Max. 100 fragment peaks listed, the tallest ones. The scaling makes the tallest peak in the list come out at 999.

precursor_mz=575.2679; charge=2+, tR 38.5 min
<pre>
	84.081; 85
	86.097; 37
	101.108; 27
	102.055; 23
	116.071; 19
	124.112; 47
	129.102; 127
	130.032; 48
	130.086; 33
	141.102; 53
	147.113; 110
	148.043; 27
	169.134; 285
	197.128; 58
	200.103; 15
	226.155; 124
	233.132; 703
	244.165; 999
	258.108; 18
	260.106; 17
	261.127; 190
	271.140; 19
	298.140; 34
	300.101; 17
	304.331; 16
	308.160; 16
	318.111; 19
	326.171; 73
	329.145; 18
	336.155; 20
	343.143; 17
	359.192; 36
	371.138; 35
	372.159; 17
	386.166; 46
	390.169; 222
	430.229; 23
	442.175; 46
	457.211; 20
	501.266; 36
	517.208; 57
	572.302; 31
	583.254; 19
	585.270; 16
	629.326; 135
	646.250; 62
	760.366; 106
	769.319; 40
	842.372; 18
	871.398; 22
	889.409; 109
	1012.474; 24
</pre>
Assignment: M(+15.99)IEMGAAADPK
Confidence: 99%
Modified residues: oxidation on M1 | Precursor mass error: +0.6 ppm | Matched intensity: 79% | Backbone bonds with an ion: 9 of 10 | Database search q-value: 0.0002 | Residues the ladder does not order: M1-I2
Peaks accounted for: y1 = 147.113, y2 = 244.165, y3 = 359.192, y4 = 430.229, y5 = 501.266, y6 = 572.302, y7 = 629.326, y8 = 760.366, y9 = 889.409, b2 = 261.127, b3 = 390.169, y1-H2O = 129.102, y1-NH3 = 130.086, y2-H2O = 226.155, y9-H2O = 871.398, b2-CH4SO = 197.128, b3-CH4SO = 326.171, b3-H2O = 372.159, b4-CH4SO = 457.211, b6-CH4SO = 585.270, b9-CH4SO = 842.372, a2 = 233.132, int. GAA = 200.103, int. AAD = 258.108, int. MGA = 260.106, int. GAAA = 271.140, int. EMG-H2O = 300.101, int. EMG = 318.111, int. AAAD = 329.145, imm. K-NH3 = 84.081, imm. L/I = 86.097, imm. K = 101.108, imm. E = 102.055

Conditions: Proteolytic enzyme: trypsin. Instrument used: Q Exactive.